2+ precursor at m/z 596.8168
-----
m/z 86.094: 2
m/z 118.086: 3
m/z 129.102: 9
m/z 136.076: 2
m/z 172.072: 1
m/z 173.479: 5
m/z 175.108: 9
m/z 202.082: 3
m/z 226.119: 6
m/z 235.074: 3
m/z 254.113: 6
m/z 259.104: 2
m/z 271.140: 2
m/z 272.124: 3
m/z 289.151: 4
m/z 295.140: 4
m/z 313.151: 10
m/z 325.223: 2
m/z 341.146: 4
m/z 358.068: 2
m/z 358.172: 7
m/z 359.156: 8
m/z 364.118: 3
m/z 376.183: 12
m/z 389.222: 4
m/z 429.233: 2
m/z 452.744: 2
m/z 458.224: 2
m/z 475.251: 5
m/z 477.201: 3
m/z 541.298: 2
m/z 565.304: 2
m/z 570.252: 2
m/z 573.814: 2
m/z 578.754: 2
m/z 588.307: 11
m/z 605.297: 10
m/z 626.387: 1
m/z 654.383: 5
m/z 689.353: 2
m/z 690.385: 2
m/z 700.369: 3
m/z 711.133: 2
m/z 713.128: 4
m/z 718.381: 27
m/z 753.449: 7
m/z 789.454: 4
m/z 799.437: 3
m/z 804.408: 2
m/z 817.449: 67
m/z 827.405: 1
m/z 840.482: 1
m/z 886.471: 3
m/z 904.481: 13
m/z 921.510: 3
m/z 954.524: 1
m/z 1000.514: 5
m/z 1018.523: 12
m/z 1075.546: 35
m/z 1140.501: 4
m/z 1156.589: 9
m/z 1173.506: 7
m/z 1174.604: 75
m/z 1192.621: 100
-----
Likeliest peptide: KLM[Oxidation]SELVSNGV
ID confidence: 50%
Other candidates: KIM[Oxidation]SELVSNGV (prob. 50%)
These differ only by I and L, which have the same mass.
Peak identities under the best match: y1+ 118.086, NG internal 172.072, y2+ 175.108, SN internal 202.082, M[Oxidation]S internal 235.074, SNG internal 259.104, y3-H2O+ 271.140, y3-NH3+ 272.124, y3+ 289.151, b3-CH4SO+ 325.223, y4-H2O+ 358.172, y4-NH3+ 359.156, M[Oxidation]SE internal 364.118, y4+ 376.183, b3+ 389.222, SELV internal 429.233, b8++ 452.744, y5-NH3+ 458.224, y5+ 475.251, LM[Oxidation]SE internal 477.201, b5-CH4SO+ 541.298, precursor-NH3++ 588.307, b5+ 605.297, b6-CH4SO+ 654.383, a6+ 690.385, b6-H2O+ 700.369, b6+ 718.381, b7-CH4SO+ 753.449, a7+ 789.454, b7-H2O+ 799.437, y8+ 804.408, b7+ 817.449, b8-CH4SO+ 840.482, b8-H2O+ 886.471, b8+ 904.481, b9-CH4SO+ 954.524, b9-H2O+ 1000.514, b9+ 1018.523, b10+ 1075.546, precursor+ 1192.621

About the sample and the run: The sample material stems from Homo sapiens. Recorded for this sample: run type: fraction series; strain: SK-N-MC expressing HLA-A*02:01; material: cells; health: Ewing sarcoma; treatment: untreated; extract: HLA class I peptides (bb7.2 immunoprecipitation); fraction: 1. Undigested sample; no protease applied. Recorded on Orbitrap Fusion.